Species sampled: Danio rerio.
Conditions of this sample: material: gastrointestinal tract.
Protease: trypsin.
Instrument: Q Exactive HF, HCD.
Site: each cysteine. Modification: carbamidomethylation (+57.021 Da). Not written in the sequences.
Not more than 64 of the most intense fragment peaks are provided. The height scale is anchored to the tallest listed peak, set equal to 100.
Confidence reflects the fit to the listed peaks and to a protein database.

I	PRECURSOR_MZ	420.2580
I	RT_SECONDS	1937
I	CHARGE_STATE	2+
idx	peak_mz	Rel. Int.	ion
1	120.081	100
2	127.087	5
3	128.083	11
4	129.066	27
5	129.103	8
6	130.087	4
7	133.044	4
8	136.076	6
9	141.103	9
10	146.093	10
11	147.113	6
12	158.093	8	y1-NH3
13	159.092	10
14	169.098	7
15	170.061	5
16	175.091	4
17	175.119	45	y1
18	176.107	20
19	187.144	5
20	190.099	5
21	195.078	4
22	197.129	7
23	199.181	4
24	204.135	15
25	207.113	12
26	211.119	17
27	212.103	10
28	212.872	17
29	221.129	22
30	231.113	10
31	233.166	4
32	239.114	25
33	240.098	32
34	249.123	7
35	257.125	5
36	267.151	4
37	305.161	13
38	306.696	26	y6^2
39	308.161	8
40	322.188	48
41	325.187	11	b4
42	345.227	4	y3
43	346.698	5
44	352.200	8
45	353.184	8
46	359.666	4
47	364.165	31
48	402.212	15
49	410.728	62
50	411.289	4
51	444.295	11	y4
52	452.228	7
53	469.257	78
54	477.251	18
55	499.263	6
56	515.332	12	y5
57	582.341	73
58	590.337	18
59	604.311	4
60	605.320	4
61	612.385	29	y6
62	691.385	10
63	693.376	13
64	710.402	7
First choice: GGLPAVGLR
Match probability: 0.90
Modifications: none
Theoretical neutral mass: 838.5025 Da
Share of listed intensity explained: 14%
Bonds covered: 5 of 8
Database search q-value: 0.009
Source protein: Coatomer subunit alpha (copa, Q6DRK5)
Residues: 994-1002
Organism: Danio rerio
Measured neutral mass: 838.501 Da
Order not fixed by the main ion series: G1-L3, G7-L8